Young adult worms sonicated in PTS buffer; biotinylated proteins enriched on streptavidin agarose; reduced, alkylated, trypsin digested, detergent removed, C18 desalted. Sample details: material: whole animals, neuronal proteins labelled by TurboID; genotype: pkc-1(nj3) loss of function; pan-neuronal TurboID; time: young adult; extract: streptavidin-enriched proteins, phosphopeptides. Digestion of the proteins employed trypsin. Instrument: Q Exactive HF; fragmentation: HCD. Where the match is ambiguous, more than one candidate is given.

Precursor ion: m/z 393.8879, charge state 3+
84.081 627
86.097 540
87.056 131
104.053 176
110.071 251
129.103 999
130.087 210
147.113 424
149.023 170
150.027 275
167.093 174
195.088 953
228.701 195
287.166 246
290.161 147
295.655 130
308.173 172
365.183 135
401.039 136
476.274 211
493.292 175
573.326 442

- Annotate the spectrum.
  147.113 (y1+ +K) | 476.274 (y4+ +SLE) | 573.326 (y5+ +P) | 287.166 (y5++) | 195.088 (b2+ +GH) | 308.173 (b3+ +L) | 493.292 (b5+ +GK) | 129.103 (y1-H2O+) | 130.087 (y1-NH3+) | 290.161 (b3-H2O+) | 295.655 (b6-NH3++) | 167.093 (a2+) | 84.081 (K-NH3 immonium) | 86.097 (L/I immonium) | 87.056 (N immonium) | 110.071 (H immonium)

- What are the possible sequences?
    GHLGKNPSLEK 99%

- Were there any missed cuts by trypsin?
  The number of missed sites is 1: after K5.